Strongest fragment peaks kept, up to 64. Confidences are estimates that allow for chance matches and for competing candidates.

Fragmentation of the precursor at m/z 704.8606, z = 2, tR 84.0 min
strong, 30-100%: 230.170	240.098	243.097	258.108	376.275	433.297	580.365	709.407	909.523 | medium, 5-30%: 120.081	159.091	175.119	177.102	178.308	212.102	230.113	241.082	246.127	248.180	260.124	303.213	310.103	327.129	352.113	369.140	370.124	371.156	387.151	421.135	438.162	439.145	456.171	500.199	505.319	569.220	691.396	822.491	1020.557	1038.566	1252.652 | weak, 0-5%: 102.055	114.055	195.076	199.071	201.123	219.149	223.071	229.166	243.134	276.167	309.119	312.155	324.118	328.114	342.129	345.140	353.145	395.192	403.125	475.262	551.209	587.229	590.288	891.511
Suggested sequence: (+42.01)-AEQESLEFGK(+229.16) (high, 99%)
Elemental formula: C59[13C]4H98N13[15N]O22 | Calculated mass: 1407.7085 Da | Cleavages seen: 9 of 9 | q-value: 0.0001 | Source protein: Unconventional myosin-Id (Myo1d, Q5SYD0) | Location: 2-11 | Species: Mus musculus | Observed mass: 1407.707 Da | Order not fixed by the main ion series: none
Matched peaks:
m/z 102.06: imm E
m/z 114.06: b1
m/z 120.08: imm F
m/z 201.12: internal-SL
m/z 230.11: internal-EQ-CO
m/z 230.17: tag ion
m/z 240.10: internal-EQ-H2O
m/z 243.10: b2
m/z 243.13: internal-LE
m/z 258.11: internal-EQ
m/z 327.13: internal-QES-H2O
m/z 345.14: internal-QES
m/z 353.15: b3-H2O
m/z 369.14: internal-EQE-H2O
m/z 371.16: b3
m/z 376.28: y1
m/z 387.15: internal-EQE
m/z 433.30: y2
m/z 500.20: b4
m/z 569.22: b5-H2O
m/z 580.37: y3
m/z 587.23: b5
m/z 691.40: y4-H2O
m/z 709.41: y4
m/z 822.49: y5
m/z 891.51: y6-H2O
m/z 909.52: y6
m/z 1020.56: y7-H2O
m/z 1038.57: y7

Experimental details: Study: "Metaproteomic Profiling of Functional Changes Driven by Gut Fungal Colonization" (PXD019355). The sample was taken from Mus musculus. Sample conditions: material: jejunal tissue. Digestion enzyme: trypsin. Instrument used: Orbitrap Fusion Lumos. Fragmentation used: HCD.